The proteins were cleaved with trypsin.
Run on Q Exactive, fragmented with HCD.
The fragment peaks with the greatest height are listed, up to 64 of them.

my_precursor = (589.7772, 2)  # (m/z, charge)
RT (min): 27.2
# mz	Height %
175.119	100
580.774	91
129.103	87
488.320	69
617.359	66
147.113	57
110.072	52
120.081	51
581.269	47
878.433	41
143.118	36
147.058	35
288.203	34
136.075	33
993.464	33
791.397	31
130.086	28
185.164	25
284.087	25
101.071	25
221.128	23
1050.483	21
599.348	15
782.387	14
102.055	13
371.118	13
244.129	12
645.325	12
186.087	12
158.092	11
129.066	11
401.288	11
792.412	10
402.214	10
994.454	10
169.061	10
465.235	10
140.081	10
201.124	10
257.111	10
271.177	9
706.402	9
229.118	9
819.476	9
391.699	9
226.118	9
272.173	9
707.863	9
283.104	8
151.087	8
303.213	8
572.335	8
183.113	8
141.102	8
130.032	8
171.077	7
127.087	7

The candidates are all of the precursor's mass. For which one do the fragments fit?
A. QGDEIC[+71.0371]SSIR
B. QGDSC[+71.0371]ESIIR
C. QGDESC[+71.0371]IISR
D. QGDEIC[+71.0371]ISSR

B
How many b and y ions does each candidate match? 6 for A, 10 for B, 6 for C and 5 for D.

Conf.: probable
Marked peaks: 175.119 [y1], 288.203 [y2], 401.288 [y3], 488.320 [y4], 617.359 [y5], 791.397 [y6], 878.433 [y7], 993.464 [y8], 1050.483 [y9], 186.087 [b2], 271.177 [y2-NH3], 599.348 [y5-H2O], 169.061 [b2-NH3], 283.104 [b3-H2O], 284.087 [b3-NH3], 371.118 [b4-NH3], 101.071 [a1], 158.092 [a2], 580.774 [precursor-H2O++], 581.269 [precursor-NH3++], 183.113 [SI-H2O internal], 201.124 [SI internal], 102.055 [imm E]